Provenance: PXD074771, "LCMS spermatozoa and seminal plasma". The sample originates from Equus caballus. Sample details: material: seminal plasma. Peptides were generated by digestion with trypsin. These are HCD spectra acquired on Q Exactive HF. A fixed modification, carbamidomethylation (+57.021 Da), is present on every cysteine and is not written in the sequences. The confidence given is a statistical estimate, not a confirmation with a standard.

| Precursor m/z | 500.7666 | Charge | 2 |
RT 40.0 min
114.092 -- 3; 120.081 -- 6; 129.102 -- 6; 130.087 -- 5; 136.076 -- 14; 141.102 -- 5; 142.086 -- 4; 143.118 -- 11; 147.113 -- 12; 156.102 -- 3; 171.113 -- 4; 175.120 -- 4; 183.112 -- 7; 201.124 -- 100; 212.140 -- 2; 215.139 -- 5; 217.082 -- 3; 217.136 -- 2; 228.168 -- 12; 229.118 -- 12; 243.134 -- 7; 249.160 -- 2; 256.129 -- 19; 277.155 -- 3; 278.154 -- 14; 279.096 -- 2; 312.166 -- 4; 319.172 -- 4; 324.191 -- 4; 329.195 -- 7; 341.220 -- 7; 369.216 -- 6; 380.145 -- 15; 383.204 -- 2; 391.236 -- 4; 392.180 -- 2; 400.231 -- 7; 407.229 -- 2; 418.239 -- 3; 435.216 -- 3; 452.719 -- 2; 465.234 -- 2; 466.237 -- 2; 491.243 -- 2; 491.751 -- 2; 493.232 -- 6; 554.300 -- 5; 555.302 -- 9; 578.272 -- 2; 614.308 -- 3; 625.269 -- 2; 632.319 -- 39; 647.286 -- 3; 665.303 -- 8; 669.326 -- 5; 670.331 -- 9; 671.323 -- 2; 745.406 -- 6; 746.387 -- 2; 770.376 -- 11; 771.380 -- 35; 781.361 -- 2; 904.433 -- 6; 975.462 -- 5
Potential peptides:
* [Formyl]-LNIMTAGPR - 0.90
Modifications: formylation on the N-terminus
Molecular formula: C42H73N13O13S
Theoretical neutral mass: 999.5172 Da
Intensity explained: 22%
Backbone bonds with an ion: 6 of 8
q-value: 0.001
Organism: Equus caballus
Precursor neutral mass: 999.519 Da
Order not fixed by the main ion series: M4-T5, G7-P8
Ion assignments:
114.092 -- 3 "a1"; 120.081 -- 6 "unassigned"; 129.102 -- 6 "unassigned"; 130.087 -- 5 "unassigned"; 136.076 -- 14 "unassigned"; 141.102 -- 5 "unassigned"; 142.086 -- 4 "b1"; 143.118 -- 11 "unassigned"; 147.113 -- 12 "unassigned"; 156.102 -- 3 "unassigned"; 171.113 -- 4 "unassigned"; 175.120 -- 4 "y1"; 183.112 -- 7 "unassigned"; 201.124 -- 100 "unassigned"; 212.140 -- 2 "unassigned"; 215.139 -- 5 "unassigned"; 217.082 -- 3 "unassigned"; 217.136 -- 2 "unassigned"; 228.168 -- 12 "unassigned"; 229.118 -- 12 "unassigned"; 243.134 -- 7 "unassigned"; 249.160 -- 2 "unassigned"; 256.129 -- 19 "b2"; 277.155 -- 3 "unassigned"; 278.154 -- 14 "unassigned"; 279.096 -- 2 "unassigned"; 312.166 -- 4 "y3-NH3"; 319.172 -- 4 "unassigned"; 324.191 -- 4 "unassigned"; 329.195 -- 7 "y3"; 341.220 -- 7 "a3"; 369.216 -- 6 "b3"; 380.145 -- 15 "unassigned"; 383.204 -- 2 "y4-NH3"; 391.236 -- 4 "unassigned"; 392.180 -- 2 "unassigned"; 400.231 -- 7 "y4"; 407.229 -- 2 "unassigned"; 418.239 -- 3 "unassigned"; 435.216 -- 3 "unassigned"; 452.719 -- 2 "unassigned"; 465.234 -- 2 "unassigned"; 466.237 -- 2 "unassigned"; 491.243 -- 2 "unassigned"; 491.751 -- 2 "unassigned"; 493.232 -- 6 "unassigned"; 554.300 -- 5 "unassigned"; 555.302 -- 9 "unassigned"; 578.272 -- 2 "unassigned"; 614.308 -- 3 "y6-H2O"; 625.269 -- 2 "unassigned"; 632.319 -- 39 "y6"; 647.286 -- 3 "unassigned"; 665.303 -- 8 "unassigned"; 669.326 -- 5 "unassigned"; 670.331 -- 9 "unassigned"; 671.323 -- 2 "unassigned"; 745.406 -- 6 "y7"; 746.387 -- 2 "unassigned"; 770.376 -- 11 "unassigned"; 771.380 -- 35 "unassigned"; 781.361 -- 2 "unassigned"; 904.433 -- 6 "unassigned"; 975.462 -- 5 "unassigned"